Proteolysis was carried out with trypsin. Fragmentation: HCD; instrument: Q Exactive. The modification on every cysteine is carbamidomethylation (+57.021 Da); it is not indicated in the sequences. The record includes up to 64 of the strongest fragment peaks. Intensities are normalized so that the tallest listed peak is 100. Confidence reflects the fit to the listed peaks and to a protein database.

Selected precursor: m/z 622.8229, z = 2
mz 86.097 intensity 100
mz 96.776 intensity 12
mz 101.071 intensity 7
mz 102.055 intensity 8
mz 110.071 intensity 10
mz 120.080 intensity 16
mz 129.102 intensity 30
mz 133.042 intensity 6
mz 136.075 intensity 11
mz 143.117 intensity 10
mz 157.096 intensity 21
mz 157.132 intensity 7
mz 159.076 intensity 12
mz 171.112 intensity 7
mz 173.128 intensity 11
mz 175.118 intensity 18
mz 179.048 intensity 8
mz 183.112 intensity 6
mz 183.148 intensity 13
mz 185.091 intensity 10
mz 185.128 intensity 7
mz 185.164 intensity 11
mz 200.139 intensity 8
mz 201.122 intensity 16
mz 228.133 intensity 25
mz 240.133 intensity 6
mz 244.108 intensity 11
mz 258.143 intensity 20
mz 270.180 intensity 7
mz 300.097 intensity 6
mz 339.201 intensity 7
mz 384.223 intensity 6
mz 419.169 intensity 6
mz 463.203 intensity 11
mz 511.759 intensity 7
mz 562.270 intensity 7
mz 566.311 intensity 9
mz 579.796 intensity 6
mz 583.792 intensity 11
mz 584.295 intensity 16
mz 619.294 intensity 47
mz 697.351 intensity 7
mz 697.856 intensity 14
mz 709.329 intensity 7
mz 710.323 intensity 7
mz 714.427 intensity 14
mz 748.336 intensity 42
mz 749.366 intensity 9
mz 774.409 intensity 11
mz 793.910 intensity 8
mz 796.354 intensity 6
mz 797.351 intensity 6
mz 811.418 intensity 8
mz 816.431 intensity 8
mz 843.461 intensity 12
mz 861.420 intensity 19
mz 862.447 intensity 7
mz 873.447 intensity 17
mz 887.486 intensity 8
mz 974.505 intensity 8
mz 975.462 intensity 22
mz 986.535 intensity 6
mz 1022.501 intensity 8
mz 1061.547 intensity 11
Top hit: GVLNLEGVQCR [0.99]
Modifications: only the fixed ones; Calculated monoisotopic mass: 1243.6343 Da; Error: -2.5 ppm; Backbone bonds with an ion: 8 of 10; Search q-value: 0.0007; Neutral mass: 1243.631 Da; Peptide ends: one end was not made by the enzyme
Ions assigned: immonium L/I = 86.097 | y5 = 619.294 | y6 = 748.336 | a2 = 129.102 | y8 = 975.462 | b2 = 157.096 | y7 = 861.420 | y1 = 175.118 | y3 = 463.203 | immonium E = 102.055 | immonium Q = 101.071 | y4 = 562.270 | b3 = 270.180 | b4 = 384.223 | immonium C(cam) = 133.042